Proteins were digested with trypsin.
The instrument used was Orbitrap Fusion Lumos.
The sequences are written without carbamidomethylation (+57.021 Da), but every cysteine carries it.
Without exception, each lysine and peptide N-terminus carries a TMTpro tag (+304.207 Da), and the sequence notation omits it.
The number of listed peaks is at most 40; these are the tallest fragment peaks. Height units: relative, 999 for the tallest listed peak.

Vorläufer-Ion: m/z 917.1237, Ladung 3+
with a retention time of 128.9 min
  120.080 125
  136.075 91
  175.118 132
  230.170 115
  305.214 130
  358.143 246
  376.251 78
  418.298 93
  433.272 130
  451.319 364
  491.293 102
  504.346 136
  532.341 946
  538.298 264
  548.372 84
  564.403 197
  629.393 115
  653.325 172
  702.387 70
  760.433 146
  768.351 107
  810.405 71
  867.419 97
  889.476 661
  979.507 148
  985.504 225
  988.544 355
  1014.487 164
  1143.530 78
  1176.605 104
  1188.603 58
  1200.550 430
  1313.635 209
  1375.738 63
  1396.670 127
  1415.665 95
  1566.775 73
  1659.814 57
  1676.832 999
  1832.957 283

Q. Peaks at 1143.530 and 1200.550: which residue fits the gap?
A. Observed 57.020, residue mass 57.021, matched to glycine (G).

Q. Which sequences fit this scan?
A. AGVPMEVMGLM[Oxidation]LGEFVDDYTVR (0.95) or AGVPMEVM[Oxidation]GLMLGEFVDDYTVR (0.05)
Too few site-determining ions to place the modification firmly.

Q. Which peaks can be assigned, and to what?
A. b3+ = 532.341, b6+ = 889.476, y10+ = 1200.550, b7+ = 988.544, y4+ = 538.298, int PME = 358.143, y11+ = 1313.635, y5+ = 653.325, y8+ = 1014.487, b5+ = 760.433, a3+ = 504.346, y1+ = 175.118, cleaved tag = 305.214, b2+ = 433.272, y12-CH4SO+ = 1396.670, imm. F = 120.080, b4+ = 629.393, y6+ = 768.351, b9+ = 1176.605, y7+ = 867.419, imm. Y = 136.075, y9+ = 1143.530, b1+ = 376.251, y14-CH4SO+ = 1566.775